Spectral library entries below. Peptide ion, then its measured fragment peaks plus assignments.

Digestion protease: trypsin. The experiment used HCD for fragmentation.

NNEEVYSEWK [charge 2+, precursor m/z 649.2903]
BEGIN PEAKS
136.076|87 (Imm-Y)
147.113|48 (y_1)
159.092|65 (Imm-W)
167.046|16
175.119|18
184.072|44
195.041|33
199.070|12
212.067|64 (b_2-NH3)
229.094|76 (b_2)
235.119|16
235.146|13
244.093|14 (NE internal)
246.157|19
247.109|13
324.083|24
333.193|82 (y_2)
341.110|41 (b_3-NH3)
358.133|29 (b_3)
444.224|12 (y_3-H2O)
453.125|16
462.236|18 (y_3)
470.156|13 (b_4-NH3)
549.269|57 (y_4)
560.280|89
647.294|12
659.347|37
665.295|13
712.332|100 (y_5)
811.402|73 (y_6)
822.407|16
922.431|16 (y_7-H2O)
933.445|13
940.444|67 (y_7)
990.467|15
1051.466|13 (y_8-H2O)
1069.489|52 (y_8)
1077.491|16
1193.509|12
1194.520|13
END PEAKS
Posterior probability: 0.99

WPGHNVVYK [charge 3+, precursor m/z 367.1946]
BEGIN PEAKS
120.081|11
129.103|45 (y_1-H2O)
130.066|14
130.087|22 (y_1-NH3)
132.081|29
136.076|29 (Imm-Y)
147.113|38 (y_1)
156.077|11
159.092|73 (Imm-W)
170.060|100
171.150|5
187.145|13
209.104|8
215.139|5
239.134|5
300.649|5
310.177|26 (y_2)
330.889|9
335.134|6
348.901|9
380.211|13 (y_6++)
391.742|4
406.184|7 (PGHN internal)
408.198|6 (GHNV internal)
408.722|10 (y_7++)
409.244|6 (y_3)
450.246|5 (HNVV internal)
457.247|11 (y_8++)
476.735|4
477.253|5
505.253|12 (PGHNV internal)
543.227|4
604.321|8 (PGHNVV internal)
671.324|8
END PEAKS
Posterior probability: 0.99

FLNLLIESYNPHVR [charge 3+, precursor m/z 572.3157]
BEGIN PEAKS
157.098|9
159.092|18
173.129|6
175.119|10 (y_1)
183.113|11
187.087|17
188.514|7
199.180|26
200.140|35
201.124|13
211.110|6
215.139|6
227.176|20
228.135|31
230.078|6
233.165|56 (a_2)
242.079|17
243.135|7
254.654|8 (y_4++)
261.160|25 (b_2)
274.119|100
274.188|7 (y_2)
284.102|31
302.114|55
341.219|21 (LNL internal)
359.136|52
375.204|24 (b_3)
458.204|11
474.161|7
508.302|35 (y_4)
622.344|11 (y_5)
785.409|11 (y_6)
872.440|38 (y_7)
916.519|7
983.465|6 (y_8-H2O)
1001.484|52 (y_8)
1003.479|7
1114.552|27
1227.652|6 (y_10)
1228.643|8
END PEAKS
Posterior probability: 0.99

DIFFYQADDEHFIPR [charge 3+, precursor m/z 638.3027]
BEGIN PEAKS
171.077|21
171.150|12
175.120|15 (y_1)
181.098|15
199.181|100
201.124|80 (a_2)
219.081|30
227.176|98
229.119|33 (b_2)
233.165|10
247.075|16
249.161|17
267.150|20
272.174|39 (y_2)
277.155|14
283.146|11
288.204|22
295.145|12
326.245|28
344.183|11
390.239|26
426.216|9
605.785|10 (y_10-NH3++)
660.329|18
687.357|66
695.833|11 (y_11++)
773.421|45
798.429|12 (y_6)
812.393|9
850.419|53
852.410|9
886.500|32
899.421|34
949.496|44
975.493|10
1028.486|13 (y_8)
1030.473|14
1048.556|27
1049.562|78
1099.522|30 (y_9)
END PEAKS
Posterior probability: 0.99

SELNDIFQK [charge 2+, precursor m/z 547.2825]
BEGIN PEAKS
120.081|31 (Imm-F)
126.055|20
129.103|48 (y_1-H2O)
130.087|27 (y_1-NH3)
136.076|78
147.113|49 (y_1)
154.050|20
171.077|21
175.119|14
183.114|10
189.088|100 (a_2)
197.129|7
200.139|6 (LN-CO internal)
201.124|16 (DI-CO internal)
215.140|10
217.082|91 (b_2)
228.136|7 (LN internal)
229.119|10 (DI internal)
230.078|19 (ND internal)
240.136|6
257.162|9 (y_2-H2O)
258.146|18 (y_2-NH3)
260.198|16
261.159|7 (IF internal)
265.119|15
275.173|15 (y_2)
276.135|10 (FQ internal)
293.116|8
343.162|30 (LND internal)
422.241|43 (y_3)
490.237|8
530.276|7
535.327|18 (y_4)
650.352|22 (y_5)
680.354|16
747.367|8 (y_6-NH3)
764.395|41 (y_6)
801.481|9
860.456|7 (y_7-NH3)
877.477|50 (y_7)
END PEAKS
Posterior probability: 0.99